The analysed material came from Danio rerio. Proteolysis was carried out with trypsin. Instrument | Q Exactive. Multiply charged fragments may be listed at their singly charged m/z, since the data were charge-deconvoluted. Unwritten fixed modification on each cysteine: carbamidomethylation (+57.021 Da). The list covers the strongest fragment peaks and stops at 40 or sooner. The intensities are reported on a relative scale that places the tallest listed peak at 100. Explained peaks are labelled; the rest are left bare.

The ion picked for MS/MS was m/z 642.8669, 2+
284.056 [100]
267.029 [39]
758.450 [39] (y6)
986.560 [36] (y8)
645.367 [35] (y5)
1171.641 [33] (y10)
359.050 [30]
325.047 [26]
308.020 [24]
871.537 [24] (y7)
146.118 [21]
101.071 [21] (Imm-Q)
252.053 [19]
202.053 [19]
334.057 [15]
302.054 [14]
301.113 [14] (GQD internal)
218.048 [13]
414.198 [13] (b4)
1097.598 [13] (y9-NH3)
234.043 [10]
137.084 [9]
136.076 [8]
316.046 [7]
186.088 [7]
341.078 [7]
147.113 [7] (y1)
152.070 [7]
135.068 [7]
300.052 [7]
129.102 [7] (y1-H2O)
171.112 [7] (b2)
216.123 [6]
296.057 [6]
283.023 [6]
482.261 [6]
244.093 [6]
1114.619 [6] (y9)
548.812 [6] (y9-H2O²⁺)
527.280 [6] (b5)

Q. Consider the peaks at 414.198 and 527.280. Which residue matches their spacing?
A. With a residue mass of 113.084, leucine or isoleucine (L/I) matches the gap of 113.082.

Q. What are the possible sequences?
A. LGQDLINVREK (prob. 0.99)